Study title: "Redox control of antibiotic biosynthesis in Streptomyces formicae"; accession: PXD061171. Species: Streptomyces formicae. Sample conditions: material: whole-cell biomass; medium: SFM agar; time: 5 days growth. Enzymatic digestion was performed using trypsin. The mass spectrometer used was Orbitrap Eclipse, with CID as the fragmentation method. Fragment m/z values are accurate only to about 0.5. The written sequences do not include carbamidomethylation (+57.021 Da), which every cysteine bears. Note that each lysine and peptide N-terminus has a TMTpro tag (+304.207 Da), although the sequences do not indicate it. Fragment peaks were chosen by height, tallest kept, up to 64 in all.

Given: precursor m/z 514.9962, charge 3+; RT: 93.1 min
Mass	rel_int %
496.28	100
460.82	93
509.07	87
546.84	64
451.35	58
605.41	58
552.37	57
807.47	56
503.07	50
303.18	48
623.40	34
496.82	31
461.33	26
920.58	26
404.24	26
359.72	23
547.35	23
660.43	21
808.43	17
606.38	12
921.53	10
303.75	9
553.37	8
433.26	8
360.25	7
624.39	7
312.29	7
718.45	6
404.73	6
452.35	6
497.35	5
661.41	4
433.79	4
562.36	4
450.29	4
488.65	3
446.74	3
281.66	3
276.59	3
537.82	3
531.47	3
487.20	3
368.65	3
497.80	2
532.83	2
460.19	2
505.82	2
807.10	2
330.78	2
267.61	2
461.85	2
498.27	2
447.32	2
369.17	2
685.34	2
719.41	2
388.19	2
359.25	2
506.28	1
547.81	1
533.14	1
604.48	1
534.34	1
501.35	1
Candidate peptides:
1. IIEFIATK [confident, 99%]
Error: -0.7 ppm
Intensity explained: 74%
Neutral mass: 1541.967 Da
Order not shown by the fragments: I1-I2
Fragment assignments: y1 451.35, y2 552.37, y3 623.40, y3^2+ 312.29, y4^2+ 368.65, b2 531.47, b3 660.43, b4 807.47, b4^2+ 404.24, b5 920.58, b5^2+ 460.82, b6^2+ 496.28, b7^2+ 546.84, y3-H2O 605.41, y4-H2O 718.45, y4-H2O^2+ 359.72, b7-H2O^2+ 537.82, y5-H2O^2+ or y1-H2O 433.26, precursor-H2O^3+ 509.07, y1 iso1 452.35, y2 iso1 553.37, y3 iso1 624.39, b3 iso1 661.41, y4-H2O iso1 719.41, b4 iso1 808.43, b5 iso1 921.53